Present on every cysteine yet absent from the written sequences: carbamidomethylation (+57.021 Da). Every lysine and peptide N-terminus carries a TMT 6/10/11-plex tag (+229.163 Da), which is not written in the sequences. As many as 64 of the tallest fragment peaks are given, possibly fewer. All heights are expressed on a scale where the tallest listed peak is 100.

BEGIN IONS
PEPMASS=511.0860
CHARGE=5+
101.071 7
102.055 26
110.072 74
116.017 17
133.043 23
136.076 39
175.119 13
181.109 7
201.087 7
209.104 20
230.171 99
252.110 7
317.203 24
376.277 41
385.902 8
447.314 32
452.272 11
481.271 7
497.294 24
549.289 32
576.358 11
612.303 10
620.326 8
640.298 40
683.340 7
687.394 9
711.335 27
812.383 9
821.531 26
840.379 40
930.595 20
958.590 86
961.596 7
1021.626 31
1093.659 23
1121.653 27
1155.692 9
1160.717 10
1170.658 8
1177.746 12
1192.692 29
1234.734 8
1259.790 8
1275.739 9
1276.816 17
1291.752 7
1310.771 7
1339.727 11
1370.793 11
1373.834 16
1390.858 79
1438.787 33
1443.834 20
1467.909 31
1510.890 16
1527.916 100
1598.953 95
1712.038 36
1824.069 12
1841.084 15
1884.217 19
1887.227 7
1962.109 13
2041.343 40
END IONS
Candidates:
1) SYCAEIAHNVSSKNRK - confident, 99%
Calculated mass: 2550.3945 Da | Precursor mass error: -0.4 ppm | Share of listed intensity explained: 59% | Backbone bonds with an ion: 10 of 15 | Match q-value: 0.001 | Species: Homo sapiens | Residues whose order the peaks leave open: Y2-C3, S11-R15
Fragment annotation:
y9: 1527.92
intact tag: 230.17
y10: 1598.95
y8: 1390.86
Imm-H: 110.07
y1: 376.28
b5: 840.38
b3: 640.30
Imm-Y: 136.08
y11: 1712.04
b4: 711.34
Imm-E: 102.06
b1: 317.20
Imm-C(cam): 133.04
internal-AH: 209.10
y7: 1276.82
y9-17: 1510.89
y8-17: 1373.83
y12: 1841.08
y6: 1177.75
y12-17: 1824.07
a2: 452.27
y6-17: 1160.72
a3: 612.30
a5: 812.38
y7-17: 1259.79
internal-AH-28: 181.11
internal-HN: 252.11
a4: 683.34
internal-AE: 201.09

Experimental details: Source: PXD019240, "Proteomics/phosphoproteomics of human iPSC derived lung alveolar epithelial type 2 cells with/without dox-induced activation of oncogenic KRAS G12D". This one is from Homo sapiens. Recorded for this sample: strain: iPSC line with NKX2-1 GFP and SFTPC tdTomato reporters; material: iPSC-derived alveolar epithelial type 2 cells; genotype: doxycycline-inducible KRAS G12D in AAVS1; extract: whole proteome; tmt mix: doxycycline vs vehicle. Digestion enzyme: trypsin. Mass spectrometer used: Q Exactive HF-X. Where isotope peaks gave a fragment's charge, it was converted to its singly charged m/z.